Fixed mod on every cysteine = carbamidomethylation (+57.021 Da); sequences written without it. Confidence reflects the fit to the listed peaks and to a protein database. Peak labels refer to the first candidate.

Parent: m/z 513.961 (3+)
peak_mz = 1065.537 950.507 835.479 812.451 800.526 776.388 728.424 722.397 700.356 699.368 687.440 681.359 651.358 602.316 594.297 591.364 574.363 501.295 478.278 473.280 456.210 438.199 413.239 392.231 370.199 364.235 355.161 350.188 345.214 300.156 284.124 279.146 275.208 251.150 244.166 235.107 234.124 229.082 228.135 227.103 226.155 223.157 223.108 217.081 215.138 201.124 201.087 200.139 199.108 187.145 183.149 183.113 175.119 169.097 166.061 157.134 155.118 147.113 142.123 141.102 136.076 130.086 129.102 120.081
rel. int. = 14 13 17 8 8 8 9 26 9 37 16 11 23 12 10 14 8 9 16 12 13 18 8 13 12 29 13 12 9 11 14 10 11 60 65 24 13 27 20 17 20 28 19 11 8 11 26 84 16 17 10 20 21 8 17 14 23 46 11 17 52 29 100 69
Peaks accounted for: 129.10 y1-H2O, 130.09 y1-NH3, 147.11 y1, 200.14 a2, 226.16 y2-H2O, 228.14 b2, 244.17 y2, 284.12 int. PEG, 345.21 y3, 350.19 y7++, 355.16 int. PEGA, 364.24 int. IIH, 456.21 int. PEGAT, 478.28 b4, 501.30 int. IHLH, 591.36 b5, 602.32 y6, 681.36 y7-H2O, 699.37 y7, 728.42 b6, 812.45 y8
Candidates:
- NIIHLHLPEGATPK (99%)
Formula: C70H114N20O19 | Monoisotopic mass: 1538.8569 Da | Backbone bonds with an ion: 9 of 13 | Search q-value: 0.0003 | Observed mass: 1538.861 Da

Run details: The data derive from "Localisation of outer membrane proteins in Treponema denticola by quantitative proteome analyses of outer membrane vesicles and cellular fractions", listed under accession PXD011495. The sample originates from Treponema denticola ATCC 35405. Experimental condition: strain: ATCC 35405. The digest was prepared with trypsin. Spectra from Q Exactive, fragmentation method HCD.